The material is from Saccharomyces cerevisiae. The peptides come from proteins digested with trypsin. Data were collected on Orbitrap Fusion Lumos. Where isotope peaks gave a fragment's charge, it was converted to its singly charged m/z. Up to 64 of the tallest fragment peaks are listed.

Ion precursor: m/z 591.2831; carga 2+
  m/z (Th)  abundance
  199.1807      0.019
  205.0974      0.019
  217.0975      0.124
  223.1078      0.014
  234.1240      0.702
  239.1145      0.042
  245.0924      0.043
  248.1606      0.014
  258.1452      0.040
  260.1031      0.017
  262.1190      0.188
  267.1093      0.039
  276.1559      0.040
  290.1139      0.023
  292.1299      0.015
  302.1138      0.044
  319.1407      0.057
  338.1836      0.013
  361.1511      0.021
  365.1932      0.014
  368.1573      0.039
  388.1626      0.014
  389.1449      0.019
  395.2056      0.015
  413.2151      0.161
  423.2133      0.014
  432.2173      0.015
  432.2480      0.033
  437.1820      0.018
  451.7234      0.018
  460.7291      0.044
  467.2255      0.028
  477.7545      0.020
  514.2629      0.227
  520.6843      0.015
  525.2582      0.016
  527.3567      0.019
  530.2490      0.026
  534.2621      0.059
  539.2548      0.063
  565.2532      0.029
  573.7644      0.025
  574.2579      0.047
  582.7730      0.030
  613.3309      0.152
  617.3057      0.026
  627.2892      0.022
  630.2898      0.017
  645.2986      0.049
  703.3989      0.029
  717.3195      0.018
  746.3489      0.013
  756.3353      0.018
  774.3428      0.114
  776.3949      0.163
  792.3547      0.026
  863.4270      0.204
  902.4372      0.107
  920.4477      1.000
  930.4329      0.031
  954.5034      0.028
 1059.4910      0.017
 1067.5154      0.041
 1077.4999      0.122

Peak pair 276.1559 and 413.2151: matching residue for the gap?
The difference is 137.0592, which corresponds to histidine (H), residue mass 137.0589.

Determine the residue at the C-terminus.
Lysine, K.

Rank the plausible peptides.
NFGSYVTHEK (prob. 99%)

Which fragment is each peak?
920.4477 y8, 234.1240 a2, 514.2629 y4, 863.4270 y7, 262.1190 b2, 776.3949 y6, 413.2151 y3, 613.3309 y5, 902.4372 y8-H2O, 534.2621 y9^2, 319.1407 b3, 302.1138 b3-NH3, 460.7291 y8^2, 245.0924 b2-NH3, 239.1145 internal TH, 1067.5154 y9, 258.1452 y2-H2O, 276.1559 y2, 368.1573 internal THE, 267.1093 internal HE, 582.7730 p-NH3^2, 467.2255 internal VTHE, 205.0974 internal FG, 389.1449 b4-NH3, 451.7234 y8-H2O^2, 525.2582 y9-H2O^2, 292.1299 internal FGS, 395.2056 y3-H2O, 432.2173 y7^2, 388.1626 b4-H2O, 423.2133 y7-H2O^2, 338.1836 internal VTH

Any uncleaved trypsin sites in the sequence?
Missed cleavages: none.

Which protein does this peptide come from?
Dynein light chain 1, cytoplasmic (DYN2, Q02647), residues 64 to 73.